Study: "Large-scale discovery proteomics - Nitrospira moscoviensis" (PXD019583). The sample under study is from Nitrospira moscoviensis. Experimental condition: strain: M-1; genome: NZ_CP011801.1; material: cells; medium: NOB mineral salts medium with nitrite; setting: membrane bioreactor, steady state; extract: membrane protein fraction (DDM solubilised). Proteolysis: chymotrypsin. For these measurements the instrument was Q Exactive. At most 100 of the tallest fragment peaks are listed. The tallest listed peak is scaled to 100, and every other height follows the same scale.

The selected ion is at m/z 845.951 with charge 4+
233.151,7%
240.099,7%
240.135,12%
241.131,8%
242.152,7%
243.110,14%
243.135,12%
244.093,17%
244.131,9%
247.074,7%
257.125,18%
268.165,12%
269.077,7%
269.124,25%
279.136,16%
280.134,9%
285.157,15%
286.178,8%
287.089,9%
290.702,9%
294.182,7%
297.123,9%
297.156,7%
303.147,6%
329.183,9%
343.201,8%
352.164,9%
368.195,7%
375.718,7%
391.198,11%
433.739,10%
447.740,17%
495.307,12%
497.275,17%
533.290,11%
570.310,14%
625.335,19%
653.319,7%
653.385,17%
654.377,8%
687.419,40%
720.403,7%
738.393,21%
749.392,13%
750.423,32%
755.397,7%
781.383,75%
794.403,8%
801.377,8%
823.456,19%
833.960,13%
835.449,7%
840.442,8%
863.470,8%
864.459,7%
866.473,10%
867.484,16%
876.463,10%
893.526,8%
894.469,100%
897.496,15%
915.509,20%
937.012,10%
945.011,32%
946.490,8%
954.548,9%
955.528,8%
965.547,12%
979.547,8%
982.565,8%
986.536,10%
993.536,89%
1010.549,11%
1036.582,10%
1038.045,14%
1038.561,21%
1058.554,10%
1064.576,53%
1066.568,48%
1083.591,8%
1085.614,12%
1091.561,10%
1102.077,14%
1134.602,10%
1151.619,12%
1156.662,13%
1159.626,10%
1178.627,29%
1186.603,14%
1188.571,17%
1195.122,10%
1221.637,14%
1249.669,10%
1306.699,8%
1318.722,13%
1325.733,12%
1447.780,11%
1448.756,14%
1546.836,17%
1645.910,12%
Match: [+27.9949]-EEPIRQIVANAGGEGSVVVEKVRADKNVNAGF - likely
Precursor neutral mass: 3379.775 Da
Marked peaks: 242.152 = QI internal; 243.110 = NAG internal; 244.093 = GGE internal; 244.131 = DK internal; 257.125 = ANA internal; 268.165 = SVV-H2O internal; 269.077 = b2-H2O; 285.157 = VAN internal; 286.178 = SVV internal; 287.089 = b2; 343.201 = GSVV internal; 391.198 = b6++; 447.740 = b7++; 495.307 = PIRQ internal; 497.275 = b8++; 625.335 = b11++; 653.319 = b5; 749.392 = y7; 781.383 = b6; 823.456 = y15++; 866.473 = a7; 876.463 = b7-H2O; 894.469 = b7; 945.011 = y18++; 965.547 = a8; 993.536 = b8; 1036.582 = a9; 1038.045 = y20++; 1064.576 = b9; 1066.568 = y21++; 1091.561 = y10; 1102.077 = y22++; 1178.627 = b10; 1249.669 = b11; 1306.699 = b12; 1318.722 = y12; 1447.780 = y13; 1546.836 = y14; 1645.910 = y15